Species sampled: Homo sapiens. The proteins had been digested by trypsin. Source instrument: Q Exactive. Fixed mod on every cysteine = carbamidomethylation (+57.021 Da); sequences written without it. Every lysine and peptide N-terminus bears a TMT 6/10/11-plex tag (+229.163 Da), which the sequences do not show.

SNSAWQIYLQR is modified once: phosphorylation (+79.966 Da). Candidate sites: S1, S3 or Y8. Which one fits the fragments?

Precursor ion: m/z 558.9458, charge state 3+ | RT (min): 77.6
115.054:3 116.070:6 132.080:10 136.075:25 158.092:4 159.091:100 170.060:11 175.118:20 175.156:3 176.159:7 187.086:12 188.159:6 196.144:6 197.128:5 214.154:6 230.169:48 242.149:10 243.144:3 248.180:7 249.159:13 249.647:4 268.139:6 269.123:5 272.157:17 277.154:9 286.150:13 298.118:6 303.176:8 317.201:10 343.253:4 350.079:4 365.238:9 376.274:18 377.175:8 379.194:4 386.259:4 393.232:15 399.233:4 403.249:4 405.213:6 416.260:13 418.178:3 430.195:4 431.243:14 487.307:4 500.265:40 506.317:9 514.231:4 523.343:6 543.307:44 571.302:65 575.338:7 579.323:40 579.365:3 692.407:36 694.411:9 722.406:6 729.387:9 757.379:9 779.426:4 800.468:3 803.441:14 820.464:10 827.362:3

When tested against b1 at 317.201 and b2 at 431.243, the placement at S3 holds and the placement at S1 does not. The site that agrees with y4 at 579.323, y5 at 692.407 and y6 at 820.464 is S3 and not Y8. Answer: S3 (SNS[Phospho]AWQIYLQR).

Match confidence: very strong
Matched peaks: immonium Y (136.075), y1-17 (158.092), immonium W (159.091), y1 (175.118), int(QI-28) (214.154), intact tag (230.169), int(QI) (242.149), int(IY-28) (249.159), int(IY) (277.154), y2-17 (286.150), y2 (303.176), b1 (317.201), y3-17 (399.233), a2 (403.249), int(QIY) (405.213), y3 (416.260), b2 (431.243), b3-98 (500.265), b4-98 (571.302), y4 (579.323), y5 (692.407), b5-98 (757.379), y6-17 (803.441), y6 (820.464)